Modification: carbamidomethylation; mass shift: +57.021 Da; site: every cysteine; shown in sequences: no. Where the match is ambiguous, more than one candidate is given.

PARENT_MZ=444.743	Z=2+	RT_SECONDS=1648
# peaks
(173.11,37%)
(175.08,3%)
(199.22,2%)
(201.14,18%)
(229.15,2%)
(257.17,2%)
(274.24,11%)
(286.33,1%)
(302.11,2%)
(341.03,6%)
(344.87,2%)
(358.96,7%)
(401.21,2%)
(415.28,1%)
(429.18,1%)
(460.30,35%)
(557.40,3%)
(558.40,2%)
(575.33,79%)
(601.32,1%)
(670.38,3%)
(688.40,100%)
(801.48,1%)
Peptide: SLIDGEVR
Assignment confidence: 0.99
Mods: none
Calculated mass: 887.4712 Da
Explained intensity: 90%
Bond coverage: 5 of 7
Ion assignments: 173.11 (a2); 175.08 (y1); 201.14 (b2); 274.24 (y2); 460.30 (y4); 557.40 (y5-H2O); 575.33 (y5); 670.38 (y6-H2O); 688.40 (y6)

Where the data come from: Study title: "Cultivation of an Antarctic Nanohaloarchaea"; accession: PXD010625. The sample: run type: fraction series; organism: Candidatus Nanohaloarchaeum antarcticus with Halorubrum lacusprofundi (enrichment co-culture); material: cells (whole cell protein extract); extract: SDS-PAGE gel slice, in-gel trypsin digest; fraction: gel slice 95-175 kDa. Proteolytic enzyme: trypsin. What were the spectra measured on? Orbitrap Fusion Lumos. Fragments were measured at unit resolution, so match them within 0.5 m/z.